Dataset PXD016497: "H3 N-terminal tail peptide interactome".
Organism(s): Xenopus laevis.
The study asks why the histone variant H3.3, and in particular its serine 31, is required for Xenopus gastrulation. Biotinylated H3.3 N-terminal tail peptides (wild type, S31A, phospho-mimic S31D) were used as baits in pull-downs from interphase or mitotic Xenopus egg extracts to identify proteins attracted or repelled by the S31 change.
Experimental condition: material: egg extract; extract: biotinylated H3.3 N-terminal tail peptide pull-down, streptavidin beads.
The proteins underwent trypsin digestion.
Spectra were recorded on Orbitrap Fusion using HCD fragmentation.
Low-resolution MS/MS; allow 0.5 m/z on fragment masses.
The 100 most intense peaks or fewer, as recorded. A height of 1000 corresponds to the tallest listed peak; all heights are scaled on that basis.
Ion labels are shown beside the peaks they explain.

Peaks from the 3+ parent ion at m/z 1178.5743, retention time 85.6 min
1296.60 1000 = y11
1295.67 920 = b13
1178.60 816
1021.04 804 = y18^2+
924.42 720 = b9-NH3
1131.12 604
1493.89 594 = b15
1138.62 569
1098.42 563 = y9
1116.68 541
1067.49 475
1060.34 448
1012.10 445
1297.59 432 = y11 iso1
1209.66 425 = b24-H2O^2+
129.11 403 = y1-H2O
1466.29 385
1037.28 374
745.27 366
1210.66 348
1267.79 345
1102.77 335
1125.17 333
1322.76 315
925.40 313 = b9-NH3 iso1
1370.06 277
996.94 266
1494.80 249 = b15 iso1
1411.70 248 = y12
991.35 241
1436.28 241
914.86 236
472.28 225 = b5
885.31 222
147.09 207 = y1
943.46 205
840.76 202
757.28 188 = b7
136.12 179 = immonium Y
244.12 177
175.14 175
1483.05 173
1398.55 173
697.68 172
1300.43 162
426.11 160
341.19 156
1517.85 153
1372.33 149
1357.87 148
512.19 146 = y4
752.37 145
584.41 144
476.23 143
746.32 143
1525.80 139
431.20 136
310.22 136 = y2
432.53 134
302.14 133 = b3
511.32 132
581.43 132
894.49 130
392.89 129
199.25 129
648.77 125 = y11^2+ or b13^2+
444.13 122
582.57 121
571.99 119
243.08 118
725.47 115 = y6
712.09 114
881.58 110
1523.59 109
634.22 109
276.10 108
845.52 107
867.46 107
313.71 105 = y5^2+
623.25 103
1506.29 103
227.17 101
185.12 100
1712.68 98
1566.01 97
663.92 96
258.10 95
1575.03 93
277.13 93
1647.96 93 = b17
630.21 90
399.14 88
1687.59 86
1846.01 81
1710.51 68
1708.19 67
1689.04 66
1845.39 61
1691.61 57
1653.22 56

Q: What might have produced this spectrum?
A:
- TSLLGERPSAGLLPTPGFEQADPTEEDVNAMYK, probability 0.98

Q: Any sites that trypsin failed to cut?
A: Count: 0.

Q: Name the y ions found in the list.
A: y1, y2, y4, y5, y6, y9, y11, y12 and y18.